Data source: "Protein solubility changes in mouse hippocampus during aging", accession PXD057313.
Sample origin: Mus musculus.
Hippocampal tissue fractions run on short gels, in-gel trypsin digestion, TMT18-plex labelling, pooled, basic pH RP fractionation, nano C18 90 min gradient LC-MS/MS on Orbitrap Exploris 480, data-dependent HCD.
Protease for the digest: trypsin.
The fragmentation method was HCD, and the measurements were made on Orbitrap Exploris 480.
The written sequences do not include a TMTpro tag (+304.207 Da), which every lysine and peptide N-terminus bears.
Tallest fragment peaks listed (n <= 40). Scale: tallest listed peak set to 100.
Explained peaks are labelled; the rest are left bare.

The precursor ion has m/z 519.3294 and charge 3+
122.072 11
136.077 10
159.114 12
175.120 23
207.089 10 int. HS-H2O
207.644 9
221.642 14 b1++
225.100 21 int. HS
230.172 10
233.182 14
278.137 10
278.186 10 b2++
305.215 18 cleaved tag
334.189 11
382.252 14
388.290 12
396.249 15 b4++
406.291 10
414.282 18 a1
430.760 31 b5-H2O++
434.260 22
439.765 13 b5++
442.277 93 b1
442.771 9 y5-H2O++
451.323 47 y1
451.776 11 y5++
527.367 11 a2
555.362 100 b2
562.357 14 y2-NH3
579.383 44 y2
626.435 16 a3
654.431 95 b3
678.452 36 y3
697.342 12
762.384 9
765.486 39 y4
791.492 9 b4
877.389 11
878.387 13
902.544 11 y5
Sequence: HLVHSVQK
Confidence: confident, 99%
Not ruled out: n/a
Elemental formula: C58[13C]14H120N16[15N]4O17 | Calculated monoisotopic mass: 1554.9491 Da | Error: +11.1 ppm | Measured neutral mass: 1554.966 Da